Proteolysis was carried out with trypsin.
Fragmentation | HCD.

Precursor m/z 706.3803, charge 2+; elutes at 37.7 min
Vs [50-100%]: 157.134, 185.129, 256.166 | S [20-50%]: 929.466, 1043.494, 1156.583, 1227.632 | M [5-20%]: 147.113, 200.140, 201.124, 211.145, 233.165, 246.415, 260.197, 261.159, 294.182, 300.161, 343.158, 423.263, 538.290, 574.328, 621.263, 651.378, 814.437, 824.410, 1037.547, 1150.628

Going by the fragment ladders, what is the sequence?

The neutral mass of the precursor (m/z 706.3803, 2+) is 1410.746 Da.

With water plus a proton (19.018) as the starting point, the y ladder from the C-terminus reads:
y1 147.113: +128.095 = K
y2 260.197: +113.084 = L/I
y3 423.263: +163.066 = Y
y4 538.290: +115.027 = D
y5 651.378: +113.088 = L/I
y6 814.437: +163.059 = Y
y7 929.466: +115.029 = D
y8 1043.494: +114.028 = N
y9 1156.583: +113.089 = L/I
y10 1227.632: +71.049 = A
Subtract the last y ion from the whole peptide (MH+): 184.12 = maybe A + L/I; order not shown

b ions read from the N-terminal end; the starting point is a proton (1.007):
b2 185.129: +184.122 = maybe A + L/I; order not shown
b3 256.166: +71.037 = A

These steps get as far as [gap 184.122]ALNDYLDYLK, leaving the gaps open. Leu and Ile weigh the same, so both are written L.

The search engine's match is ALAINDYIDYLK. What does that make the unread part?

AL weighs 184.121, for the gap of 184.122.
Its calculated mass is 1410.739 Da, and the precursor gives 1410.746.

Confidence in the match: 99%
What each peak is:
y1 +K	147.113
y2 +L	260.197
y3 +Y	423.263
y4 +D	538.290
y5 +I	651.378
y6 +Y	814.437
y7 +D	929.466
y8 +N	1043.494
y9 +I	1156.583
y10 +A	1227.632
b2 +AL	185.129
b3 +A	256.166
a2	157.134